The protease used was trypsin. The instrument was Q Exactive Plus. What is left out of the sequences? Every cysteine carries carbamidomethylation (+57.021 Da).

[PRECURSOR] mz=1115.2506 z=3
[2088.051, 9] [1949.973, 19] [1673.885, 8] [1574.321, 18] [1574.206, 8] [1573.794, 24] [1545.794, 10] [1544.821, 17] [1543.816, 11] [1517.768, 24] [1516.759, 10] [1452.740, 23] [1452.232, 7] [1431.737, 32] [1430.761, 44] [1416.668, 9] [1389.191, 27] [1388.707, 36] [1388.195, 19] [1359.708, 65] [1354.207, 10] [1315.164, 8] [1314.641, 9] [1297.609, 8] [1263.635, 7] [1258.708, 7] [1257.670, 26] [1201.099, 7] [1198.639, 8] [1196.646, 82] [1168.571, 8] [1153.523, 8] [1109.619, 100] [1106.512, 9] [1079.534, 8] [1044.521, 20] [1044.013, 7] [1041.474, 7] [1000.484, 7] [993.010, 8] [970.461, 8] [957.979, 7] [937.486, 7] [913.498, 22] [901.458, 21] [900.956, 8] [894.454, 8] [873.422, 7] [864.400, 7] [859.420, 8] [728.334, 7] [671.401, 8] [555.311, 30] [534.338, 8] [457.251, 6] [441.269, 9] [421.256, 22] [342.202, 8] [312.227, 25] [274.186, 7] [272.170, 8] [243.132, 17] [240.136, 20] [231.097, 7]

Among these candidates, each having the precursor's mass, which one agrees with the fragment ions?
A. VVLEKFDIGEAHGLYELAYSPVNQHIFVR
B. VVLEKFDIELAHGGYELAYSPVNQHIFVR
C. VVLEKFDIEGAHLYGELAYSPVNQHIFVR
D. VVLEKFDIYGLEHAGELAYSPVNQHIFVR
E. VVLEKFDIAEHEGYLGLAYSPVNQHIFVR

Candidate B.

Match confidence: 99%
Matched peaks: internal LE at 243.132 | y2 at 274.186 | b3 at 312.227 | internal VLE at 342.202 | y3 at 421.256 | b4 at 441.269 | y7++ at 457.251 | y4 at 534.338 | y9++ at 555.311 | y5 at 671.401 | b16++ at 900.956 | y7 at 913.498 | b18++ at 993.010 | y18++ at 1044.013 | y19++ at 1079.534 | y9 at 1109.619 | y10 at 1196.646 | y23++ at 1314.641 | y11 at 1359.708 | y24++ at 1388.195 | y24++ isotope at 1388.707 | y12 at 1430.761 | y25++ at 1452.232 | y25++ isotope at 1452.740 | y26++ at 1516.759 | y13 at 1543.816 | y13 isotope at 1544.821 | y17 at 1949.973